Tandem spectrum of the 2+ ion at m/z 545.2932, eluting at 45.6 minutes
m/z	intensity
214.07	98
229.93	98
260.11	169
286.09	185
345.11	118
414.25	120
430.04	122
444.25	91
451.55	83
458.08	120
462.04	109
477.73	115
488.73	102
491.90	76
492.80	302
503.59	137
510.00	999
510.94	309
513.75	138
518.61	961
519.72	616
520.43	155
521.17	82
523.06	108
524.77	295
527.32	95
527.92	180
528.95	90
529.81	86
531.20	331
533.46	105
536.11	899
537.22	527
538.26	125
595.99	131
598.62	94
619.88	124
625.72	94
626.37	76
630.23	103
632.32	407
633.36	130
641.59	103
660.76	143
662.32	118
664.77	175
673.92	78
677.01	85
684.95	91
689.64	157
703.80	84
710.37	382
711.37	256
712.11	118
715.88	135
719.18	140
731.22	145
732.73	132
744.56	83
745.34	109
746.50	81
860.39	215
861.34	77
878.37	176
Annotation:
  260.11 y2 +LK
  444.25 y4 +AI
  632.32 y6 +ST
  745.34 y7 +L
  860.39 y8 +D
  229.93 b2 +(cam)-GD
  345.11 b3 +D
  458.08 b4 +L
  430.04 a4
  536.11 precursor-H2O 2+
  633.36 y6 iso1
  861.34 y8 iso1
Peptide matches:
1) (cam)-GDDLSTAILK - about even
2) GD(cam)DLSTAILK - less likely
Measured neutral mass: 1088.572 Da

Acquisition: Protease for the digest: trypsin. The fragments were produced by CID. Expect fragment mass errors of up to 0.5 m/z.